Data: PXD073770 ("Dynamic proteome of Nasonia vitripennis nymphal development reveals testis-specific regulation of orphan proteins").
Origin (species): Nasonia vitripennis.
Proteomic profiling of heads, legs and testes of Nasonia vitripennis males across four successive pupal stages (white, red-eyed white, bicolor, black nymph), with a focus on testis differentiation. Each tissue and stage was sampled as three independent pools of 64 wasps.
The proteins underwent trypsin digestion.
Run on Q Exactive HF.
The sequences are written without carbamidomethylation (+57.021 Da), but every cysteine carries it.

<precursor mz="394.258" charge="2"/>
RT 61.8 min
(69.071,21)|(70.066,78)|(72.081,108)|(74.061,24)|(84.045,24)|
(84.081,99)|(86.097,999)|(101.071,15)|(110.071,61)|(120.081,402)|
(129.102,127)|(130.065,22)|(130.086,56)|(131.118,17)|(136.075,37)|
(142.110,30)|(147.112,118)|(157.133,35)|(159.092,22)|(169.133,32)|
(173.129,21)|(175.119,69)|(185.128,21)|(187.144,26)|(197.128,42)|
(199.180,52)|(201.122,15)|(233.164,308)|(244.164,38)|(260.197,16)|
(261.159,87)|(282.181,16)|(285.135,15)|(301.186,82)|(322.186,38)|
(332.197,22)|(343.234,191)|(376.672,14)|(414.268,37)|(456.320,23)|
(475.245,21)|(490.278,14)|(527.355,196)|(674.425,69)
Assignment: IFLIGPK (confidence 80%); alternatively LFALPVK (confidence 10%)
Peaks accounted for (best match): 70.07 (P immonium), 84.08 (K-NH3 immonium), 86.10 (L/I immonium), 120.08 (F immonium), 129.10 (y1-H2O), 130.09 (y1-NH3), 147.11 (y1), 233.16 (a2), 244.16 (y2), 261.16 (b2), 301.19 (y3), 414.27 (y4), 527.36 (y5), 674.43 (y6)